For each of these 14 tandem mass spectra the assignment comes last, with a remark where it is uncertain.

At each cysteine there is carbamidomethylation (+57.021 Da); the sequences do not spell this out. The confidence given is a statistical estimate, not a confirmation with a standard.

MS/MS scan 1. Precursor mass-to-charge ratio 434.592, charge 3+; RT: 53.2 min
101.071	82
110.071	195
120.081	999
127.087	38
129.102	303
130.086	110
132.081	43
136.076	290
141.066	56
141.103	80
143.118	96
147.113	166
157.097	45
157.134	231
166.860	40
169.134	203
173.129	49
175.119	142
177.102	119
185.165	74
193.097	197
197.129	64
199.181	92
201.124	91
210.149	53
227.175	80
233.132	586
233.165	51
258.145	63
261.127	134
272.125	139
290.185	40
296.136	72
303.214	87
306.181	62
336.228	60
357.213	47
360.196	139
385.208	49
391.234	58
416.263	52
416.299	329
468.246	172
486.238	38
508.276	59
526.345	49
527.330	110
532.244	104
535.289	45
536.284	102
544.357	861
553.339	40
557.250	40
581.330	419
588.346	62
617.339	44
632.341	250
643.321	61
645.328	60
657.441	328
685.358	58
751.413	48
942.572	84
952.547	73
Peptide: M[+15.9949]LVGDIIQIRK
Estimated probability: 0.99
Formula: C57H104N16O16S | Protein's organism: Homo sapiens
Annotated peaks: 101.071 immonium Q, 129.102 y1-H2O, 130.086 y1-NH3, 147.113 y1, 197.129 b2-CH4SO, 233.132 a2, 261.127 b2, 272.125 VGD internal, 303.214 y2, 360.196 b3, 385.208 LVGD internal, 416.299 y3, 468.246 b5-CH4SO, 526.345 y4-H2O, 527.330 y4-NH3, 532.244 b5, 544.357 y4, 581.330 b6-CH4SO, 645.328 b6, 657.441 y5, 942.572 y8

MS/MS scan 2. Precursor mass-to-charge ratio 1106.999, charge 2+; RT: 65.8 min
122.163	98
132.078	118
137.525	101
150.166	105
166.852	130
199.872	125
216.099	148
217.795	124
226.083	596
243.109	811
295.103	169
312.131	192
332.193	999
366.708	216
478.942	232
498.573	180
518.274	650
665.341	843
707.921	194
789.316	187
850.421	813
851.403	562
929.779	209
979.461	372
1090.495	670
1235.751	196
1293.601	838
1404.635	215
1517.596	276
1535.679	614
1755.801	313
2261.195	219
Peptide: NQSQGYNQWQQ[+0.9840]GQFWGQK
Estimated probability: 0.60
Other possibilities: NQSQGYNQWQQGQ[+0.9840]FWGQK 0.40
Too few site-determining ions to place the modification firmly.
Protein's organism: Homo sapiens
Annotated peaks (first sequence): 216.099 QS internal, 226.083 b2-NH3, 243.109 b2, 312.131 b3-H2O, 332.193 y3, 518.274 y4, 665.341 y5, 850.421 y7, 979.461 y8, 1090.495 y9-NH3, 1293.601 y10, 1404.635 y11-NH3, 1755.801 y14

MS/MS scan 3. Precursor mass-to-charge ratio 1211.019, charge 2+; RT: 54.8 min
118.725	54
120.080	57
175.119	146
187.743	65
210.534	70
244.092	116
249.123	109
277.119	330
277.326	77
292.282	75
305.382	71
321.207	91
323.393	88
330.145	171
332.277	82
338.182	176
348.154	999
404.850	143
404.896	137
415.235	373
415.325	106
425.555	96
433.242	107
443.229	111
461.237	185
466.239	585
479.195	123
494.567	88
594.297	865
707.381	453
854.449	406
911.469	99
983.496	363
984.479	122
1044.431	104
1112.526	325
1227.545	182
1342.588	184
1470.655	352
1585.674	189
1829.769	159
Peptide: EFAIMNEDQDDEEFLQQYR isolated at M+1
Estimated probability: 0.90
Formula: C104H150N26O39S | Protein's organism: Homo sapiens
Annotated peaks: 120.080 immonium F, 175.119 y1, 244.092 NE internal, 249.123 a2, 277.119 b2, 330.145 b3-H2O, 338.182 y2, 348.154 b3, 433.242 a4, 443.229 b4-H2O, 461.237 b4, 466.239 y3, 594.297 y4, 707.381 y5, 854.449 y6, 983.496 y7, 1112.526 y8, 1227.545 y9, 1342.588 y10, 1470.655 y11, 1585.674 y12

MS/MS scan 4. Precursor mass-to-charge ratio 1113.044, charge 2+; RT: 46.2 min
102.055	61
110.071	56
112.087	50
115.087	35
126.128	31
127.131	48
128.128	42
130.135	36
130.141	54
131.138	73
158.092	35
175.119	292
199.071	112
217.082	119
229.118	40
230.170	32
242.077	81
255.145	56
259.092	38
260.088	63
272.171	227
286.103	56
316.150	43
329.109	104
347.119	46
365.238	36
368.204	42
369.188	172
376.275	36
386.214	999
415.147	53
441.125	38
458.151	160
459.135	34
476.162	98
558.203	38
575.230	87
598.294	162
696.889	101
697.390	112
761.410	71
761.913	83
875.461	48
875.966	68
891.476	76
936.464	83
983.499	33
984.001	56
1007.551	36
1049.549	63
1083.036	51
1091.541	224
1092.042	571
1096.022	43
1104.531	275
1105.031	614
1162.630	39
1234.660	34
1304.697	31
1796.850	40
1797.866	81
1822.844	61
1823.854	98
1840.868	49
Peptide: [+43.0058]-SESEVEEAAAIIAQRPDNPR
Estimated probability: 0.99
Formula: C91H149N29O36 | Protein's organism: Homo sapiens
Annotated peaks: 102.055 immonium E, 112.087 immonium R-NH3, 158.092 y1-NH3, 175.119 y1, 199.071 ES-H2O internal, 217.082 ES internal, 229.118 EV internal, 242.077 b2-H2O, 255.145 y2-NH3, 259.092 EE internal, 260.088 b2, 272.171 y2, 316.150 SEV internal, 329.109 b3-H2O, 347.119 b3, 368.204 y3-H2O, 369.188 y3-NH3, 386.214 y3, 458.151 b4-H2O, 476.162 b4, 575.230 b5, 598.294 y5, 696.889 y13^2, 697.390 y13^2 M+1, 761.410 y14^2, 761.913 y14^2 M+1, 875.461 y16^2, 875.966 y16^2 M+1, 936.464 y8-NH3, 983.499 y18^2, 984.001 y18^2 M+1, 1049.549 y9-NH3, 1104.531 precursor-NH3^2, 1105.031 precursor-NH3^2 M+1, 1162.630 y10-NH3, 1304.697 y12-NH3, 1822.844 b17-NH3, 1823.854 b17-NH3 M+1

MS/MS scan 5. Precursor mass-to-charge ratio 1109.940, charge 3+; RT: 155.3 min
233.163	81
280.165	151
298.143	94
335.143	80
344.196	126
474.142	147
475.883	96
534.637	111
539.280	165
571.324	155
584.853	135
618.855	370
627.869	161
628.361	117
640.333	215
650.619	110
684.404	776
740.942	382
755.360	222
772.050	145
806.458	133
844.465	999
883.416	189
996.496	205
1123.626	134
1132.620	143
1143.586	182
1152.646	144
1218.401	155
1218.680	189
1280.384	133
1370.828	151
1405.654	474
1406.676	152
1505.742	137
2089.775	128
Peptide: RVIGDFGVPISILIMVLVDFFIQDTYTQK
Estimated probability: 0.90
Formula: C157H247N35O42S | Protein's organism: Homo sapiens
Annotated peaks: 539.280 y4, 571.324 b11^2, 618.855 b12-H2O^2, 627.869 b12^2, 640.333 y5, 684.404 b13^2, 740.942 b14^2, 755.360 y6, 806.458 b15^2, 844.465 b8, 883.416 y7, 996.496 y8, 1123.626 b11-H2O, 1143.586 y9, 1405.654 y11

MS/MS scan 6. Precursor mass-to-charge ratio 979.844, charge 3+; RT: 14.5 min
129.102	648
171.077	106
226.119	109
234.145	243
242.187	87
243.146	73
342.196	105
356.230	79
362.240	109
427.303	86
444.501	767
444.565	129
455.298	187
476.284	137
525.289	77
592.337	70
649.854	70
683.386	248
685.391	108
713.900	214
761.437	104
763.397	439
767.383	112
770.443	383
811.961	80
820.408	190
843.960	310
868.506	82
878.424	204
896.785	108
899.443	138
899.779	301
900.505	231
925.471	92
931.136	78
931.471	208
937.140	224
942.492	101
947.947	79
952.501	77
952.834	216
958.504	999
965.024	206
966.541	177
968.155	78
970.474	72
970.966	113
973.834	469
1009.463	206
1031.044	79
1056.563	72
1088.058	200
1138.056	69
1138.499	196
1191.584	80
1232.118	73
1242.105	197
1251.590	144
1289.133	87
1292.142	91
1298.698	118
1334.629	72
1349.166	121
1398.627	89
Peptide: KLNVTEQEKIDKLM[+15.9949]IEMDGTENKSK
Estimated probability: 0.99
Formula: C123H213N33O45S2 | Protein's organism: Homo sapiens
Annotated peaks: 129.102 y1-H2O, 234.145 y2, 242.187 b2, 243.146 NK internal, 356.230 b3, 362.240 y3, 427.303 a4, 455.298 b4, 476.284 y4, 592.337 b10^2, 649.854 b11^2, 685.391 b6, 713.900 b12^2, 761.437 b13-H2O^2, 763.397 y7, 770.443 b13^2, 820.408 y14^2, 843.960 b14^2, 878.424 y8, 899.443 y23^3, 899.779 y23^3 M+1, 900.505 b15^2, 925.471 b8-NH3, 937.140 y24^3, 942.492 b8, 958.504 precursor-CH4SO^3, 965.024 b16^2, 973.834 precursor-H2O^3, 1009.463 y9, 1088.058 b18^2, 1138.499 y10, 1191.584 y20^2, 1242.105 y21^2, 1251.590 y11, 1298.698 b11, 1334.629 y12-CH4SO, 1398.627 y12

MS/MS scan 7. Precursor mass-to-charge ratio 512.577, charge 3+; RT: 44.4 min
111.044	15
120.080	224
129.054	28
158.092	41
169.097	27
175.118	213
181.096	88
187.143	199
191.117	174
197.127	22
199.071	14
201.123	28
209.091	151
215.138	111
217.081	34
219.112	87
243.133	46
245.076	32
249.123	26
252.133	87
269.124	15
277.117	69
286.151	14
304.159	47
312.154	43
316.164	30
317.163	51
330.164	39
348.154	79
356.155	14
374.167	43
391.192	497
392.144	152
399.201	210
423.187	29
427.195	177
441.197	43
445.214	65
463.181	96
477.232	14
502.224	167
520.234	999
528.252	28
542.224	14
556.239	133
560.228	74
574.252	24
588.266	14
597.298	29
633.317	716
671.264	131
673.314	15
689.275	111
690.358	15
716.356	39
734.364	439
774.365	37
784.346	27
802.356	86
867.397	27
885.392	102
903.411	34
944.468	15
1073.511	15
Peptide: EPAFEDITLESER
Estimated probability: 0.99
Formula: C66H102N16O26 | Protein's organism: Homo sapiens
Annotated peaks: 120.080 immonium F, 158.092 y1-NH3, 169.097 PA internal, 175.118 y1, 187.143 IT-CO internal, 191.117 AF-CO internal, 197.127 IT-H2O internal, 199.071 ES-H2O internal, 209.091 b2-H2O, 215.138 IT internal, 217.081 ES internal, 219.112 AF internal, 243.133 LE internal, 245.076 ED internal, 249.123 FE-CO internal, 277.117 FE internal, 286.151 y2-H2O, 304.159 y2, 312.154 DIT-H2O internal, 316.164 PAF internal, 317.163 y5^2, 330.164 DIT internal, 348.154 AFE internal, 374.167 y3-NH3, 391.192 y3, 392.144 FED internal, 427.195 b4-H2O, 463.181 AFED internal, 502.224 y4-H2O, 520.234 y4, 556.239 b5-H2O, 560.228 PAFED internal, 574.252 b5, 633.317 y5, 671.264 b6-H2O, 673.314 PAFEDI internal, 689.275 b6, 716.356 y6-H2O, 734.364 y6, 774.365 a7, 784.346 b7-H2O, 802.356 b7, 885.392 b8-H2O, 903.411 b8, 944.468 y8-H2O, 1073.511 y9-H2O

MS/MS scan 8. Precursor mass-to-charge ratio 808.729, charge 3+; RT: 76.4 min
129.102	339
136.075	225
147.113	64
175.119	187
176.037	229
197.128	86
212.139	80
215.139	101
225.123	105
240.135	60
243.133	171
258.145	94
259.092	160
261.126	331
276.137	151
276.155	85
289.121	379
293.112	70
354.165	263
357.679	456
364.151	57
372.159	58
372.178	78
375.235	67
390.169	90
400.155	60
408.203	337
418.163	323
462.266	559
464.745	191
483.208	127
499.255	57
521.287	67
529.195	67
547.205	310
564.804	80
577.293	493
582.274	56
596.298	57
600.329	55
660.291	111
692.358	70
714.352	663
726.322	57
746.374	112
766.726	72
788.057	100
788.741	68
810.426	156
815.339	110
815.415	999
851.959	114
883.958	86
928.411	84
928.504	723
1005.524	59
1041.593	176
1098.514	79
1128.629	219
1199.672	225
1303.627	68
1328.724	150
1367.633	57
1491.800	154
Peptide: [+42.0106]-MLEEIM[+15.9949]KYEASILTHDSSIR
Estimated probability: 0.75
Other possibilities: [+42.0106]-M[+15.9949]LEEIMKYEASILTHDSSIR 0.20
Too few site-determining ions to place the modification firmly.
Protein's organism: Homo sapiens
Annotated peaks (first sequence): 136.075 immonium Y, 175.119 y1, 197.128 LT-H2O internal, 215.139 LT internal, 225.123 LE-H2O internal, 243.133 LE internal, 259.092 EE internal, 261.126 IM[+15.9949] internal, 276.137 M[+15.9949]K internal, 293.112 YE internal, 354.165 LEE-H2O internal, 357.679 y6^2, 364.151 YEA internal, 372.159 EIM[+15.9949]-H2O internal, 372.178 LEE internal, 375.235 y3, 390.169 EIM[+15.9949] internal, 408.203 y7^2, 462.266 y4, 464.745 y8^2, 521.287 y9^2, 564.804 y10^2, 577.293 y5, 714.352 y6, 746.374 y13^2, 810.426 y14^2

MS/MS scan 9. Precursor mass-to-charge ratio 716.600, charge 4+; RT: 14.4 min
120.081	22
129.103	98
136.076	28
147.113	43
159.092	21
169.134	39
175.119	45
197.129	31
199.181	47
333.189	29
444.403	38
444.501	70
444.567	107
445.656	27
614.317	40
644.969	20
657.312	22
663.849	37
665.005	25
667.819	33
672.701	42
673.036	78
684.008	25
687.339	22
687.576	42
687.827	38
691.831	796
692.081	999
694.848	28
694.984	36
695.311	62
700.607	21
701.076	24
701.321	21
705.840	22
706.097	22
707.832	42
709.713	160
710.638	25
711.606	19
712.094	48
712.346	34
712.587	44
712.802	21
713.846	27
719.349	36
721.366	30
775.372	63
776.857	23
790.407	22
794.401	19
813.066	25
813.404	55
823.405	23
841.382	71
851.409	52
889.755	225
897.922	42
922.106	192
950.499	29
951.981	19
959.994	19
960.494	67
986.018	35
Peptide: VPDDIYKTHLEN[+0.9840]NRFGGSGSQVDSAR
Estimated probability: 0.85
Formula: C121H187N37O44 | Protein's organism: Homo sapiens
Annotated peaks: 120.081 immonium F, 136.076 immonium Y, 169.134 a2, 175.119 y1, 197.129 b2, 333.189 y3, 691.831 y25^4, 692.081 y25^4 M+1, 712.094 precursor-H2O^4, 712.346 precursor-NH3^4, 713.846 b12^2, 719.349 y14^2, 775.372 y21^3, 776.857 y15^2, 813.066 y22^3, 813.404 b7-H2O, 841.382 y16^2, 851.409 y23^3, 889.755 y24^3, 897.922 y17^2, 922.106 y25^3

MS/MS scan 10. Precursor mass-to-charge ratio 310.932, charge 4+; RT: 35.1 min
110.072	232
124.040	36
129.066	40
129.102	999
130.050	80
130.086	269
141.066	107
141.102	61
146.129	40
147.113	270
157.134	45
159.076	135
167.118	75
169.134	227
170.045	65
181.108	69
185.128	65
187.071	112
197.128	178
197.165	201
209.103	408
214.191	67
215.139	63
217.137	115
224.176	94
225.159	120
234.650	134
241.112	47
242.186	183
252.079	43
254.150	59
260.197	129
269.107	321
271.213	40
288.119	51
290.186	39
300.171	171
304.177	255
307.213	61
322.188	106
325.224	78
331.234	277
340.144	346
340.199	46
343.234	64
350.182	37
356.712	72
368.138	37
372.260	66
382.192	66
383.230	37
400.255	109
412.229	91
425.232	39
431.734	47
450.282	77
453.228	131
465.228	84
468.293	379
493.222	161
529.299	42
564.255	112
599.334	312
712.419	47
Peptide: KITGEIMHALK
Estimated probability: 0.99
Formula: C55H97N15O15S | Protein's organism: Homo sapiens
Annotated peaks: 110.072 immonium H, 129.102 y1-H2O, 130.086 y1-NH3, 147.113 y1, 214.191 a2, 224.176 b2-H2O, 225.159 b2-NH3, 234.650 y4^2, 242.186 b2, 260.197 y2, 288.119 TGE internal, 300.171 y5^2, 322.188 HAL internal, 325.224 b3-H2O, 331.234 y3, 340.144 MHA internal, 343.234 b3, 356.712 y6^2, 372.260 a4, 382.192 IMH internal, 383.230 b4-NH3, 400.255 b4, 412.229 y7-H2O^2, 450.282 y4-H2O, 453.228 IMHA internal, 468.293 y4, 529.299 b5, 599.334 y5, 712.419 y6

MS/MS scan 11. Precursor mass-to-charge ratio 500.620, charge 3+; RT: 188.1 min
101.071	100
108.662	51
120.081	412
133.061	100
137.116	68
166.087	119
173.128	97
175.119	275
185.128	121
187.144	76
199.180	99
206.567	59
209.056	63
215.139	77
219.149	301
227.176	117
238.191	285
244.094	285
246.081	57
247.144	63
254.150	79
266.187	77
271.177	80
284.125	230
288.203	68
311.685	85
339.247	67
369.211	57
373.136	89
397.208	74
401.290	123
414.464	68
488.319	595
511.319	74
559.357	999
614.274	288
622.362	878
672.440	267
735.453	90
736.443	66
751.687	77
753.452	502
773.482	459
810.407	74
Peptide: N[+0.9840]QEQLLTLASILR
Estimated probability: 0.65
Other possibilities: NQ[+0.9840]EQLLTLASILR 0.35
Too few site-determining ions to place the modification firmly.
Protein's organism: Homo sapiens
Annotated peaks (first sequence): 101.071 immonium Q, 175.119 y1, 185.128 LA internal, 187.144 LT-CO internal, 199.180 LL-CO internal, 215.139 LT internal, 227.176 LL internal, 244.094 b2, 271.177 y2-NH3, 288.203 y2, 373.136 b3, 401.290 y3, 488.319 y4, 559.357 y5, 614.274 b5, 672.440 y6, 773.482 y7, 810.407 b7-H2O

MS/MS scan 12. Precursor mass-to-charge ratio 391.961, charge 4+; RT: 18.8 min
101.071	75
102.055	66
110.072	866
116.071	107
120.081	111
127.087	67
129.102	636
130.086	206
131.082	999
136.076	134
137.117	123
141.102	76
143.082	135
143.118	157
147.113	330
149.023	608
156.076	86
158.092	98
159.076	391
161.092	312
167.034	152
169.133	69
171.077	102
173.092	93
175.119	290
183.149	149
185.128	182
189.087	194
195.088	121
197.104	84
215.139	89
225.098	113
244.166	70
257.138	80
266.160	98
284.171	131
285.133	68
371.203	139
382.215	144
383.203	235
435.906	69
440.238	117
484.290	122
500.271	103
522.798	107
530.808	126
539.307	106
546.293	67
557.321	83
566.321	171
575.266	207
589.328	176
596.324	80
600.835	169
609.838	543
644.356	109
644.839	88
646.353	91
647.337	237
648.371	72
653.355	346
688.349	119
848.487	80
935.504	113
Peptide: SATSSASRPHVLSHK
Estimated probability: 0.99
Formula: C65H109N23O22 | Protein's organism: Homo sapiens
Annotated peaks: 110.072 immonium H, 129.102 y1-H2O, 130.086 y1-NH3, 131.082 a2, 147.113 y1, 159.076 b2, 161.092 TS-CO internal, 171.077 TS-H2O internal, 173.092 AT internal, 189.087 TS internal, 197.104 SH-CO internal, 225.098 SH internal, 266.160 y2-H2O, 284.171 y2, 371.203 y3, 435.906 y12^3, 484.290 y4, 530.808 y9^2, 557.321 y10-H2O^2, 566.321 y10^2, 600.835 y11-H2O^2, 609.838 y11^2, 644.839 y12-NH3^2, 653.355 y12^2

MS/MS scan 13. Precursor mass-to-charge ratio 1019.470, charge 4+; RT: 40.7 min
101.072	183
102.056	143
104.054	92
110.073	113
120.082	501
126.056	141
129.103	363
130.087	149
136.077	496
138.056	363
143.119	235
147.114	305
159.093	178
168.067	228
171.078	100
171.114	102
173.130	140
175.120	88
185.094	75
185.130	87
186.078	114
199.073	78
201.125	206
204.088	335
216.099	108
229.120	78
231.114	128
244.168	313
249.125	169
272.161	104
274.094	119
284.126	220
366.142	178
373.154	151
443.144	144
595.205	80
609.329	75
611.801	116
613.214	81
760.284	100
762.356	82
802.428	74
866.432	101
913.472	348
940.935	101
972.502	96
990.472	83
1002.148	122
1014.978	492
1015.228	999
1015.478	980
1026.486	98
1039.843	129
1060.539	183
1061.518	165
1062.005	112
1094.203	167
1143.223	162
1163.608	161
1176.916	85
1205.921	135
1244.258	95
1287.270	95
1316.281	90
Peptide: QSEDSTFYLGERTYYIAAVEVEWDYSPQREWEK
Estimated probability: 0.90
Formula: C185H260N44O61 | Protein's organism: Homo sapiens
Annotated peaks: 101.072 a1, 102.056 immonium E, 120.082 immonium F, 129.103 y1-H2O, 130.087 y1-NH3, 136.077 immonium Y, 143.119 LG-CO internal, 147.114 y1, 159.093 immonium W, 171.114 LG internal, 185.094 SP internal, 185.130 IA internal, 199.073 b2-NH3, 201.125 VE-CO internal, 216.099 b2, 229.120 VE internal, 231.114 TF-H2O internal, 249.125 TF internal, 443.144 b4-NH3, 611.801 y9^2, 762.356 y11^2, 940.935 y14^2, 972.502 y7, 990.472 y15^2, 1002.148 y24^3, 1014.978 precursor-H2O^4, 1015.228 precursor-NH3^4, 1015.478 precursor-NH3^4 M+1, 1039.843 y25^3, 1061.518 y17^2, 1094.203 y26^3, 1143.223 y27^3, 1176.916 y28^3, 1205.921 y29^3, 1244.258 y30^3, 1287.270 y31^3, 1316.281 y32^3

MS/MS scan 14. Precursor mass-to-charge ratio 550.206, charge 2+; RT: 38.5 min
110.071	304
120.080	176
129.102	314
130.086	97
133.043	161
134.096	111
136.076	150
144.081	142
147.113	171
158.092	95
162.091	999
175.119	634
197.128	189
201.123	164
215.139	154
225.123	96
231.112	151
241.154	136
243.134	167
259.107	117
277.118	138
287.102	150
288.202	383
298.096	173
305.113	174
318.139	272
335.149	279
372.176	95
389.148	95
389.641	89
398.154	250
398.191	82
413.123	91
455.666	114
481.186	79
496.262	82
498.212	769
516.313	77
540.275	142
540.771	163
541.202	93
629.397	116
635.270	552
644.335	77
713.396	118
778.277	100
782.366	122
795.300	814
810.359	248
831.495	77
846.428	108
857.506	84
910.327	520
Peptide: [+42.0106]-FDCHYCR
Estimated probability: 0.99
Formula: C46H62N14O14S2 | Protein's organism: Homo sapiens
Annotated peaks: 110.071 immonium H, 120.080 immonium F, 133.043 immonium C(cam), 136.076 immonium Y, 158.092 y1-NH3, 162.091 a1, 175.119 y1, 277.118 a2, 287.102 b2-H2O, 298.096 CH internal, 305.113 b2, 318.139 y4^2, 335.149 y2, 389.641 y5-NH3^2, 398.154 y5^2, 413.123 DCH internal, 455.666 y6^2, 481.186 y3-NH3, 498.212 y3, 541.202 precursor-H2O^2, 635.270 y4, 778.277 y5-NH3, 795.300 y5, 910.327 y6

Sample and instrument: The specimen is from Homo sapiens. Proteins were proteolysed with trypsin. Ions fragmented via HCD.